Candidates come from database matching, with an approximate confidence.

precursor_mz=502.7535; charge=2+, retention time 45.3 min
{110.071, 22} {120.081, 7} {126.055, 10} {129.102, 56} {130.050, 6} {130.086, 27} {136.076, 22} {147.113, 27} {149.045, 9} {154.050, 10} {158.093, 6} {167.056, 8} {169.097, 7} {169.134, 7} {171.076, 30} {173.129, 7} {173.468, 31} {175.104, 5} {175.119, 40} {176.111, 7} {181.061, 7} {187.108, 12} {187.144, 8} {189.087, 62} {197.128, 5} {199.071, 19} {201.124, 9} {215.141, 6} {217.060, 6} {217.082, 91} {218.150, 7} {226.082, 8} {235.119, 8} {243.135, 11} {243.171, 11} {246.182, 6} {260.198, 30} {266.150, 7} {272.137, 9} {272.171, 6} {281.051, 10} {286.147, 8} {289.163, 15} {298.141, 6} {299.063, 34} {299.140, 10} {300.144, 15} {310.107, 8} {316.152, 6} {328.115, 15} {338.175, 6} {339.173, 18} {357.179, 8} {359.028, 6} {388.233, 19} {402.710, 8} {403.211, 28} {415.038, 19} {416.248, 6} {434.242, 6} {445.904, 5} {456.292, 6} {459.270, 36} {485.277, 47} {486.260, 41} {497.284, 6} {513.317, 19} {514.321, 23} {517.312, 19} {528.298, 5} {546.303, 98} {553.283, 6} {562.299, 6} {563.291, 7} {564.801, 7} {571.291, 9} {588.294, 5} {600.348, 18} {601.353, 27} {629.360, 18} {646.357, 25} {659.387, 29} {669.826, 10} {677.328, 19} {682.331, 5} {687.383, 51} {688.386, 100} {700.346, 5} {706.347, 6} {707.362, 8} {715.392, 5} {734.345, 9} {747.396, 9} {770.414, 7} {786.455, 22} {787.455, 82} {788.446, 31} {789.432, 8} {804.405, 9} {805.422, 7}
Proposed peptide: ESELSAVNR, confident, 99%
Modifications: none; Molecular formula: C40H69N13O17; Monoisotopic mass: 1003.4934 Da; Precursor mass error: -1.0 ppm; Explained intensity: 25%; Bond coverage: 7 of 8; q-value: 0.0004; From protein: Rho GTPase-activating protein 21 (ARHGAP21, Q5T5U3); Species: Homo sapiens
Peaks accounted for: 175.119: y1, 289.163: y2, 388.233: y3, 459.270: y4, 546.303: y5, 659.387: y6, 217.082: b2, 158.093: y1-NH3, 272.137: y2-NH3, 528.298: y5-H2O, 770.414: y7-H2O, 199.071: b2-H2O, 328.115: b3-H2O, 189.087: a2

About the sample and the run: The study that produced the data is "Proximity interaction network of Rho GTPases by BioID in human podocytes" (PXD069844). The sample was obtained from Homo sapiens. BioID proximity labelling in immortalized human podocytes with BirA-tagged RhoA, Rac1 and Cdc42 baits. Baits cover wild-type, nucleotide-free and constitutively active forms to map interactors of each nucleotide state. The sample: material: immortalized podocytes, streptavidin pulldown; treatment: BioID bait Rac1; genotype: nucleotide-free mutant. The peptides come from proteins digested with trypsin. Spectra were acquired on Orbitrap Fusion.